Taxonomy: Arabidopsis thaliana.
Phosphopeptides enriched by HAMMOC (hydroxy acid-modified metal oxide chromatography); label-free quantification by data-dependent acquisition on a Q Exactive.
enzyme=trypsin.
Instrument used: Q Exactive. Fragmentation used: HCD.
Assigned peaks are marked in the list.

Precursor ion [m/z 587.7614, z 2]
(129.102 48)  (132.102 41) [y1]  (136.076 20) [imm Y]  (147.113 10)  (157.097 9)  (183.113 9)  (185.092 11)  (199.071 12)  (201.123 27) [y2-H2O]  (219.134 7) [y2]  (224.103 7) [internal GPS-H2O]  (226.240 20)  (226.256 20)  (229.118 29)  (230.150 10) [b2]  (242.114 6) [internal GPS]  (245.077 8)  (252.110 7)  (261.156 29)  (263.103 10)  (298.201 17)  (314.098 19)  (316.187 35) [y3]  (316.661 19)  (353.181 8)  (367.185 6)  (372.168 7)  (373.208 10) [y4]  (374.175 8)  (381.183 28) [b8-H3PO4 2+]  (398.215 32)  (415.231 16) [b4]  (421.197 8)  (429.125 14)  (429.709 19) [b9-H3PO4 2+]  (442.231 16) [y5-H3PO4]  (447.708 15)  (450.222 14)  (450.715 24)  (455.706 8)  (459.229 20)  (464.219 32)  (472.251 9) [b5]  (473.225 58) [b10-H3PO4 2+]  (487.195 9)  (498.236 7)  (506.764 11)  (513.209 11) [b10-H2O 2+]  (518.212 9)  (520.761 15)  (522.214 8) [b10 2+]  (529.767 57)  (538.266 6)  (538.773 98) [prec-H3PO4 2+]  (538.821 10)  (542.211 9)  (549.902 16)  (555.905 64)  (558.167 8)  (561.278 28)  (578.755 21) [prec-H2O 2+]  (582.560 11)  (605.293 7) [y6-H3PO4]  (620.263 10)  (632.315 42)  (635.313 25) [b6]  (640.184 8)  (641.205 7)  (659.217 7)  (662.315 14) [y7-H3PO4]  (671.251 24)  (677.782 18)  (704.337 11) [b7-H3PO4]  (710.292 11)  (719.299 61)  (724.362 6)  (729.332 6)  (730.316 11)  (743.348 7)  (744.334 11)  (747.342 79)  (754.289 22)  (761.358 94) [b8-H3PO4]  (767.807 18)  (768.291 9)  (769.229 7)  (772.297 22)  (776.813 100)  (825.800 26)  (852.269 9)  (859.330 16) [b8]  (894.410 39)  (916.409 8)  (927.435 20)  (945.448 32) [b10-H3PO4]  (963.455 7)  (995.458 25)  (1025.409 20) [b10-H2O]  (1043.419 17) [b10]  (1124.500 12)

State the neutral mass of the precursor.
M = (m/z − 1.00728) × 2 = 1173.508 Da.

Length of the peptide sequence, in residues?
Residue count: 11.

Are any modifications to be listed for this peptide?
Yes, the peptide carries phosphorylation on S7.

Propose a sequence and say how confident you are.
KTGQGYS(ph)GPSL, probability 99%

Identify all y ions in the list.
y1, y2, y3 and y4.

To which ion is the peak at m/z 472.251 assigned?
The ion at m/z 472.251 is b5, corresponding to the first 5 residues (KTGQG), charge 1+.

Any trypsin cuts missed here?
Yes, 1; the enzyme did not cut after K1.

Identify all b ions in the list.
b2, b4, b5, b6, b8 and b10.